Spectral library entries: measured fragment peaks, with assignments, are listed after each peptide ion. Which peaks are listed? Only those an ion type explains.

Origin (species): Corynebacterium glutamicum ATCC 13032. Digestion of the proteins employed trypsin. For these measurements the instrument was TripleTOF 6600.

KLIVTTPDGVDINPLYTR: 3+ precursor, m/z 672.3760
136.075	20	imm Y
175.119	31	y1
213.087	11	internal PD
259.141	10	y2-NH3
276.166	10	y2
337.262	12	b3-H2O
374.206	12	internal PLY
422.207	12	y3-NH3
439.236	32	y3
552.312	10	y4
555.385	16	b5
628.440	14	a6
632.342	19	y5-NH3
638.436	12	b6-H2O
649.364	100	y5
656.439	15	b6
746.391	10	y6-NH3
763.405	52	y6
876.479	22	y7
925.541	12	b9
991.518	32	y8
Probability: 99%